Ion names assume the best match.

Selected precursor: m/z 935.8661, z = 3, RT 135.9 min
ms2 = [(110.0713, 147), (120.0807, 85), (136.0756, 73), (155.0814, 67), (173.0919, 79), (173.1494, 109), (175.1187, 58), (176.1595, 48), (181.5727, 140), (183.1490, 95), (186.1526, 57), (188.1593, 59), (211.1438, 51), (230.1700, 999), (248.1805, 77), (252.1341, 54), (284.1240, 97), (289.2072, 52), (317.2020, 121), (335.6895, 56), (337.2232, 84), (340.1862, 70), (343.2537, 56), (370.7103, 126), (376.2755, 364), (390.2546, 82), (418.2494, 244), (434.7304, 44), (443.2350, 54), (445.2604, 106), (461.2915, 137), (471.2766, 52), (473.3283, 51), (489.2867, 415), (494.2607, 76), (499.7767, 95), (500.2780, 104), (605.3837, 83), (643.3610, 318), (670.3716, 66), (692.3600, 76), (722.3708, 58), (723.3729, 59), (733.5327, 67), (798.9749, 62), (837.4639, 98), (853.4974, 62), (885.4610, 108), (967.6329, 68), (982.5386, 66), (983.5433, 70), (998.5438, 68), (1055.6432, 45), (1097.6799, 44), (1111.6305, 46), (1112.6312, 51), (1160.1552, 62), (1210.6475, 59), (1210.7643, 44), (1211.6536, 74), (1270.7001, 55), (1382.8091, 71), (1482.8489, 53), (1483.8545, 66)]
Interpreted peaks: [(376.2755, "y1 +K(+229.16)"), (733.5327, "y2 +K(+229.16)"), (967.6329, "y4 +SF"), (605.3837, "y6^2 +LE"), (1482.8489, "y9 +TGD"), (317.2020, "b1 +(+229.16)-S"), (418.2494, "b2 +T"), (489.2867, "b3 +A"), (643.3610, "b5 +PG"), (853.4974, "b7 +PL"), (982.5386, "b8 +E"), (1210.6475, "b10 +LD"), (471.2766, "b3-H2O"), (289.2072, "a1"), (390.2546, "a2"), (461.2915, "a3"), (252.1341, "PGP internal"), (340.1862, "PLE internal"), (494.2607, "PGPLE internal"), (120.0807, "Imm-F"), (230.1700, "whole tag"), (983.5433, "b8 13C"), (1211.6536, "b10 13C"), (1483.8545, "y9 13C")]
Best candidate: (+229.16)-STAPGPLELDLTGDLESFK(+229.16)K(+229.16)
Confidence: near certain
Also possible: none in contention
Modifications: a TMT 6/10/11-plex tag on the N-terminus, a TMT 6/10/11-plex tag on K19 and a TMT 6/10/11-plex tag on K20; Formula: C118[13C]12H212N25[15N]3O39; Calculated mass: 2804.5780 Da; Bond coverage: 12 of 19; Species: Mus musculus; Order not fixed by the main ion series: P4-G5, P6-L7, L9-D10, T12-D14, L15-E16, S17-F18

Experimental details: The analysed material came from Mus musculus. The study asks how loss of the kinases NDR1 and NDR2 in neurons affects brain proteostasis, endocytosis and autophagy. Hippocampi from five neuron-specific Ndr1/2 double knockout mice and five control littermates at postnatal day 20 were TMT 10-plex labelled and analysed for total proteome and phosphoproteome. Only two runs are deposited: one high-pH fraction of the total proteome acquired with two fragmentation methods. Experimental condition: strain: C57BL/6J background; material: hippocampus; time: postnatal day 20; extract: total proteome (phospho-enrichment flow-through), high-pH reversed-phase fraction; tmt mix: 5 control and 5 Ndr1/2 double knockout hippocampi; fraction: high-pH fraction 4. Peptides were produced with trypsin as the protease. Instrument: Orbitrap Eclipse (fragmentation by HCD).